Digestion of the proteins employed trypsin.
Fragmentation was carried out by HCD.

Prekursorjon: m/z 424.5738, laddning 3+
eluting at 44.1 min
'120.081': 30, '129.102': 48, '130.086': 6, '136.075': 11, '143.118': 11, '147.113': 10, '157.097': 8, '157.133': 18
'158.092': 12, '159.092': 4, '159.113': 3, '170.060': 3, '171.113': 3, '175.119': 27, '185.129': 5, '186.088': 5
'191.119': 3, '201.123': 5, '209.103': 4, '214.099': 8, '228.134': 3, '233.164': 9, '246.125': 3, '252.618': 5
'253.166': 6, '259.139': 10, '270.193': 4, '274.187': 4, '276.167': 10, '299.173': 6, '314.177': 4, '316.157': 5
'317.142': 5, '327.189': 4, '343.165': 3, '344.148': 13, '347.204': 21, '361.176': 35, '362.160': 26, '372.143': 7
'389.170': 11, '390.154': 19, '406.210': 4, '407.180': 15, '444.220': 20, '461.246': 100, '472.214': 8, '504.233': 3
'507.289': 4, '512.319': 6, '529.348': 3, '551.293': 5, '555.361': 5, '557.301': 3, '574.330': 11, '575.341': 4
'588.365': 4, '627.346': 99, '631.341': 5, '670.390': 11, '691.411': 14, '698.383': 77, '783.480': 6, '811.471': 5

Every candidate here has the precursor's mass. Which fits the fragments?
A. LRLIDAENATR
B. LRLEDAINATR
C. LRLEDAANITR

B
b and y ions with a match: 6 for A, 11 for B and 8 for C.

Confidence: 0.99
Fragment ions:
m/z 157.133: internal AI-CO
m/z 158.092: y1-NH3
m/z 175.119: y1
m/z 185.129: internal AI
m/z 186.088: internal NA
m/z 228.134: internal IN
m/z 253.166: b2-NH3
m/z 259.139: y2-NH3
m/z 270.193: b2
m/z 276.167: y2
m/z 299.173: internal AIN
m/z 314.177: b5 2+
m/z 347.204: y3
m/z 444.220: y4-NH3
m/z 461.246: y4
m/z 512.319: b4
m/z 557.301: y5-NH3
m/z 574.330: y5
m/z 627.346: b5
m/z 670.390: a6
m/z 698.383: b6
m/z 811.471: b7